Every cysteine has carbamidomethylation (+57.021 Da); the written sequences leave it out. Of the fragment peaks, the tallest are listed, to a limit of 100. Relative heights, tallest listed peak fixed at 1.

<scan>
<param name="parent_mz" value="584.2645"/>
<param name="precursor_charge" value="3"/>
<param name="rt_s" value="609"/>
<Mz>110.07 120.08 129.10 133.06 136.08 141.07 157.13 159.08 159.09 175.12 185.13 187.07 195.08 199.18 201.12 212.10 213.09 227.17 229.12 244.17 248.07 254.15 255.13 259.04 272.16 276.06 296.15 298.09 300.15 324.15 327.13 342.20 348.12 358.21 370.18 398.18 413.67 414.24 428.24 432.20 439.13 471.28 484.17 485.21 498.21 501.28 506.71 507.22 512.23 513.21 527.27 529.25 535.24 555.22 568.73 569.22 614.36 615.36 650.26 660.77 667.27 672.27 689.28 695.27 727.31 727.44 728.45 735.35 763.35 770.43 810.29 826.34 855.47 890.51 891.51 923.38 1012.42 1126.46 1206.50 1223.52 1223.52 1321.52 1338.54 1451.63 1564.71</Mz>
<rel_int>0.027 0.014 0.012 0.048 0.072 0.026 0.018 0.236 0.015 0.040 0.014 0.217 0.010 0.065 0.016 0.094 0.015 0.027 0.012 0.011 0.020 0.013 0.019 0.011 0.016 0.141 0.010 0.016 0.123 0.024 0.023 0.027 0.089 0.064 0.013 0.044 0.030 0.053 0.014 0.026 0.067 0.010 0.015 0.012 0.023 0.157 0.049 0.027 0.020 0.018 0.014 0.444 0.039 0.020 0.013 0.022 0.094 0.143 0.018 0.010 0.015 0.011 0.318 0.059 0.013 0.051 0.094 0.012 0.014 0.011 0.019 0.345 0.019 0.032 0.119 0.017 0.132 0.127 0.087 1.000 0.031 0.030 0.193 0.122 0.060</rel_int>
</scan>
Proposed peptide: DALLDPNWHCPPCR
Est. probability: 99%
Mods: only the fixed ones | Formula: C75H111N23O22S2 | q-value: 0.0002 | Observed mass: 1749.772 Da | Stretches of unproven order: D1-A2, P12-C13
What each peak is:
175.12	y(1)+
432.20	y(3)+
529.25	y(4)+
689.28	y(5)+
826.34	y(6)+
413.67	y(6)++
1012.42	y(7)+
506.71	y(7)++
1126.46	y(8)+
1223.52	y(9)+
1338.54	y(10)+
1451.63	y(11)+
1564.71	y(12)+
187.07	b(2)+
300.15	b(3)+
512.23	y(4)-NH3+
498.21	y(7)-NH3++
555.22	y(8)-NH3++
1206.50	y(9)-NH3+
1321.52	y(10)-NH3+
660.77	y(10)-H2O++
159.08	a(2)+
272.16	a(3)+
157.13	internal-AL-CO
185.13	internal-AL
199.18	internal-LL-CO
201.12	internal-LD-CO
212.10	internal-PN
213.09	internal-DP
227.17	internal-LL
229.12	internal-LD
296.15	internal-WH-CO
298.09	internal-HC
324.15	internal-WH
327.13	internal-DPN
342.20	internal-LLD
398.18	internal-PNW
484.17	internal-WHC
535.24	internal-PNWH
695.27	internal-PNWHC
110.07	H immonium
159.09	W immonium

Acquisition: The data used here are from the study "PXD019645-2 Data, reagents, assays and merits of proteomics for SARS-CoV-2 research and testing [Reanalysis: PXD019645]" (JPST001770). Cleaved with trypsin. Measured on Orbitrap Fusion Lumos.